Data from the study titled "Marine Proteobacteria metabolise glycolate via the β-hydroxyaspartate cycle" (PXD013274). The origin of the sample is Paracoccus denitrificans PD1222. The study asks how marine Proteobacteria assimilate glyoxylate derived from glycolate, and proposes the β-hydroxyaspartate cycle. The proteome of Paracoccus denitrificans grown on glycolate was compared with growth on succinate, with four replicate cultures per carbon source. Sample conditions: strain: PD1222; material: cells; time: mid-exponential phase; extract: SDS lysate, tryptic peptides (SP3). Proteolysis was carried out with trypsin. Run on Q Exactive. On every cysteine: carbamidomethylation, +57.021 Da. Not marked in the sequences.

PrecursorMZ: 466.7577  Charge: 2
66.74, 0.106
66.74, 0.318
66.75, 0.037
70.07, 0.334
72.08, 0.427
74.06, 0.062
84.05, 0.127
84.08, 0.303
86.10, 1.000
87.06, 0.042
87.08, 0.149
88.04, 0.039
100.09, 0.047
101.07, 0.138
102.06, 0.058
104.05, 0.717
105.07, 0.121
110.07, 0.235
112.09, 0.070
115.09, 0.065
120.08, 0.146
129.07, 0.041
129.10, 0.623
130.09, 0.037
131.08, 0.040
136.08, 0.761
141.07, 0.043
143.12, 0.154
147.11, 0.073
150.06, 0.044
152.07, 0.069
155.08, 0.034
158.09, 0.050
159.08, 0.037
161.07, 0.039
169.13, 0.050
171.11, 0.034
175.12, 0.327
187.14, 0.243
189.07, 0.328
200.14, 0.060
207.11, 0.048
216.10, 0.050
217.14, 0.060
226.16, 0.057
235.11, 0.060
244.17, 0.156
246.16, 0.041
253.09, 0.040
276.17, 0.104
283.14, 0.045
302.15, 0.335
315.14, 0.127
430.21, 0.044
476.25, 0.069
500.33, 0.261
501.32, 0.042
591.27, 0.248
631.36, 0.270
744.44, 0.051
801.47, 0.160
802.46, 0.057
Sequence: MGLMGAKPK
Confidence: very strong, 99%
Formula: C40H73N11O10S2 | Theoretical neutral mass: 931.4983 Da | Intensity explained: 45% | Bonds covered: 5 of 8
What each peak is:
y(1) 147.11
y(2) 244.17
y(6) 631.36
y(7) 744.44
y(8) 801.47
b(2) 189.07
b(3) 302.15
y(1)-H2O 129.10
y(1)-NH3 130.09
y(2)-H2O 226.16
a(2) 161.07
immonium P 70.07
immonium K-NH3 84.08
immonium L/I 86.10
immonium M 104.05